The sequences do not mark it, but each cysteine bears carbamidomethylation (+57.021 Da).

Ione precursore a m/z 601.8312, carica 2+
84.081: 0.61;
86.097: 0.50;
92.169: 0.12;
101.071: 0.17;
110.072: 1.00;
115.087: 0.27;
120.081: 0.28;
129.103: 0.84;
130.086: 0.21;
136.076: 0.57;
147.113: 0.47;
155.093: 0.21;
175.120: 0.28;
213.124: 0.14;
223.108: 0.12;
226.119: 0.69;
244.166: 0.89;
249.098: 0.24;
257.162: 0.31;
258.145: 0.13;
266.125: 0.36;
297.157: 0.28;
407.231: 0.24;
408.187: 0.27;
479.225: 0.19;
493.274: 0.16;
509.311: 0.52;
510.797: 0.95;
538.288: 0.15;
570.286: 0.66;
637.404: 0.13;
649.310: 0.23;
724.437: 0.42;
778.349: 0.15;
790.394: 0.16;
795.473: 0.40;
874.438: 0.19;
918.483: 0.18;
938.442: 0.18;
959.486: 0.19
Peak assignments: 84.081 Imm-K-NH3 | 101.071 Imm-Q | 129.103 y1-H2O | 130.086 y1-NH3 | 147.113 y1 | 244.166 y2 | 297.157 internal APQ | 408.187 b4 | 479.225 b5 | 509.311 y5 | 510.797 y10++ | 637.404 y6 | 724.437 y7 | 795.473 y8 | 959.486 b10
Assignment: (-17.03)-QAPQASKPPAPK
Conf.: firm, 99%
Modified residues: cyclisation to pyroglutamate on the N-terminus
Molecular formula: C54H87N15O16
Monoisotopic mass: 1201.6455 Da
Mass error: +1.9 ppm
Intensity explained: 46%
Cleavages seen: 7 of 11
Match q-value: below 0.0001
Protein match: Oxidation resistance protein 1 (Oxr1, Q4KMM3)
Species: Mus musculus
Observed mass: 1201.648 Da

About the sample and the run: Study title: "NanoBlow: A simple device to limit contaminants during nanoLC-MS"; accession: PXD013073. The origin of the sample is Mus musculus. Sample conditions: material: brain tryptic digest; dose: 100 ng peptide injected. The digestion used trypsin. Fragment spectra were generated by HCD and measured on Q Exactive.